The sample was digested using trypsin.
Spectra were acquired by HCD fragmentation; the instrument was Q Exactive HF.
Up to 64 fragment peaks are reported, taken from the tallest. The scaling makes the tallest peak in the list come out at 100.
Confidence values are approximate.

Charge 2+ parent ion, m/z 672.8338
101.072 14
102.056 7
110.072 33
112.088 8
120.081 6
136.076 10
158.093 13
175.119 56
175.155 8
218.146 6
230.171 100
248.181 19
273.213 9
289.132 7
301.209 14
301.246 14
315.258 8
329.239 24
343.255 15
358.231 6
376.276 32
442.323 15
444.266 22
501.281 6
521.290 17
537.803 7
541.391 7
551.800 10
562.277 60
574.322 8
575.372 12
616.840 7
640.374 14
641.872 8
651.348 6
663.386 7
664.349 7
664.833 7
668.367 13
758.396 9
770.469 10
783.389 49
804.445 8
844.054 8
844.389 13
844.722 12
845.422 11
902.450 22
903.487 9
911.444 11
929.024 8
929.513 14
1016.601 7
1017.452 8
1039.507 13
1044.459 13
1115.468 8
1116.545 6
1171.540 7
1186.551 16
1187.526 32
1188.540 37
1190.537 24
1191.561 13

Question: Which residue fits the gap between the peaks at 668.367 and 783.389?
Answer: Measured gap 115.022 versus residue mass 115.027: a match to aspartate (D).

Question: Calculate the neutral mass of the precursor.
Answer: Result 1343.653 Da; calc: (m/z − 1.00728) × 2.

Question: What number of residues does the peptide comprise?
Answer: 9 residues in total.

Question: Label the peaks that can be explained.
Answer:
m/z 175.119: y1
m/z 562.277: y4
m/z 1044.459: y8
m/z 301.209: b1
m/z 358.231: b2
m/z 521.290: b3
m/z 668.367: b4
m/z 783.389: b5
m/z 911.444: b6
m/z 1039.507: b7
m/z 158.093: y1-NH3
m/z 289.132: y2-NH3
m/z 273.213: a1
m/z 101.072: imm(Q)
m/z 112.088: imm(R-NH3)
m/z 120.081: imm(F)
m/z 136.076: imm(Y)
m/z 230.171: tag ion

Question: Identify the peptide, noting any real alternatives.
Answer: [TMT6plex]-AGYFDQQMR
Match confidence: near certain, 99%
Other possibilities: none in contention

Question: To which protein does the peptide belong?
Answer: Cytoplasmic dynein 1 heavy chain 1 (Dync1h1, P38650), residues 3515 to 3523 (other genes whose proteins hold it: 1).

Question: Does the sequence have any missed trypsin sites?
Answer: Missed cleavages: none.